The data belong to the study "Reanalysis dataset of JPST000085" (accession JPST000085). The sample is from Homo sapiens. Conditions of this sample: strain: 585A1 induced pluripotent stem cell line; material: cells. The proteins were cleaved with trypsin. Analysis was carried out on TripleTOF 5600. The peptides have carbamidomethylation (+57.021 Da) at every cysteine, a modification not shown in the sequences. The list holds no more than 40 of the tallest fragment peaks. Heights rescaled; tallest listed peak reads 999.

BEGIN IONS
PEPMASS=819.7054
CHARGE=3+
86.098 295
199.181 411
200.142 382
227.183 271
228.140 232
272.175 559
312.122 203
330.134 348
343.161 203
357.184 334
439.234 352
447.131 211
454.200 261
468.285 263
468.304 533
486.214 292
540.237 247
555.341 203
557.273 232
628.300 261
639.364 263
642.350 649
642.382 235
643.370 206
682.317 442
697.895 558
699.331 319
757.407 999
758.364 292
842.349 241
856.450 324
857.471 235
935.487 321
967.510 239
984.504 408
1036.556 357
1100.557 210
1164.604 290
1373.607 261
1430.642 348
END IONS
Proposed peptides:
  NLEEAAAAEQGGGCDQVDSSPVPR (probable)
Mods: only the fixed ones; Monoisotopic mass: 2456.0874 Da; Error: +2.8 ppm; Matched intensity: 42%; Protein match: Inner nuclear membrane protein Man1 (LEMD3, Q9Y2U8); Location: 333-356; Organism: Homo sapiens; Observed mass: 2456.094 Da
Peak identities:
  86.098 immonium L/I
  200.142 a2
  272.175 y2
  343.161 int(DQV)
  357.184 b3
  468.285 y4
  486.214 b4
  540.237 b5-17
  628.300 b6
  642.350 y6
  682.317 b7-17
  699.331 b7
  856.450 y8
  984.504 y9
  1373.607 y13
  1430.642 y14